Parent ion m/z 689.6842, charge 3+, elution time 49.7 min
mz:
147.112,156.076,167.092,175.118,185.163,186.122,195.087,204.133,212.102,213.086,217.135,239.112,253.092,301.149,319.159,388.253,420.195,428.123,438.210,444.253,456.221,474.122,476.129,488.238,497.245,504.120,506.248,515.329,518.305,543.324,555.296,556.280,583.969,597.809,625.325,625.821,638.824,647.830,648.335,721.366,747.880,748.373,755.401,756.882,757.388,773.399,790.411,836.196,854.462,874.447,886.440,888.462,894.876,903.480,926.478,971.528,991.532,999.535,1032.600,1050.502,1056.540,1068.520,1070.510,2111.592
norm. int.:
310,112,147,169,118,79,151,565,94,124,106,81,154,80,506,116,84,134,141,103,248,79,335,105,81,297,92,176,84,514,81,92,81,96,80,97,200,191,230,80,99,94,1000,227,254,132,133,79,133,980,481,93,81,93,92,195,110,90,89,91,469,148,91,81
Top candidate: RSTVVPDMIGHTFAVHN[+0.9840]GK, probability 99%
Mods: deamidation on N17 | Elemental formula: C90H143N27O27S | Theoretical neutral mass: 2066.0367 Da | Mass error: -2.9 ppm | Protein match: Small ribosomal subunit protein uS19 (rpsS, A0A0K2G9L0) | Organism: Nitrospira moscoviensis | Precursor neutral mass: 2066.031 Da
Marked peaks:
y1+: 147.112
y2+: 204.133
y3+: 319.159
y4+: 456.221
y5+: 555.296
y7+: 773.399
y8+: 874.447
y9++: 506.248
y10+: 1068.520
b4+: 444.253
b5+: 543.324
b7+: 755.401
b8+: 886.440
b9+: 999.535
b10+: 1056.540
b12++: 647.830
b13++: 721.366
b14++: 756.882
y2-H2O+: 186.122
y3-H2O+: 301.149
y4-H2O+: 438.210
y9-H2O++: 497.245
y10-H2O+: 1050.502
b12-H2O++: 638.824
b14-H2O++: 747.880
b14-NH3++: 748.373
a5+: 515.329
a9+: 971.528
int(GH-CO): 167.092
int(GH): 195.087
int(PD): 213.086
int(HT): 239.112
int(HN[+0.9840]): 253.092
b12++ iso1: 648.335
b14++ iso1: 757.388

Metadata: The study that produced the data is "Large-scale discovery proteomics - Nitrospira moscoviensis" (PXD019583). Material from Nitrospira moscoviensis was analysed. Sample conditions: run type: fraction series; strain: M-1; genome: NZ_CP011801.1; material: cells; medium: NOB mineral salts medium with nitrite; setting: membrane bioreactor, steady state; extract: soluble protein fraction, high pH reversed-phase fractionated; fraction: high pH fraction 6. The enzyme used for digestion was trypsin. Analysis was carried out on Q Exactive.